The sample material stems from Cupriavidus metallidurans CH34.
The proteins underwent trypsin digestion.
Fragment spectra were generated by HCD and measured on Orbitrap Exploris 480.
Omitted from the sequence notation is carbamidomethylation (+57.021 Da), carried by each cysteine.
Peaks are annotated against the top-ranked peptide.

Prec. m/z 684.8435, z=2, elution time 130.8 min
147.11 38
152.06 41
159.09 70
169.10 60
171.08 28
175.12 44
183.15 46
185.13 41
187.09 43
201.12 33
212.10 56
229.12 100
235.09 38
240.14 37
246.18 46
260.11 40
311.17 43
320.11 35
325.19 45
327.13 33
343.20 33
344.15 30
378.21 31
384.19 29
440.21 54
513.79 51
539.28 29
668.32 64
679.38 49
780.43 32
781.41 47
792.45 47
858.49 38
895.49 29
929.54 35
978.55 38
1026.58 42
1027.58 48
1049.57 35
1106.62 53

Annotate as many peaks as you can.
159.09 -> imm W, 1106.62 -> y9, 679.38 -> y5, 792.45 -> y6, 175.12 -> y1, 260.11 -> internal MGA, 978.55 -> y7, 235.09 -> a2, 1049.57 -> y8, 320.11 -> b3

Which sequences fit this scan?
MMGAWLIEVYR
Match confidence: 99%

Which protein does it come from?
Toluene tolerance family protein (ttg2, Q1LFP2), residues 173 to 183.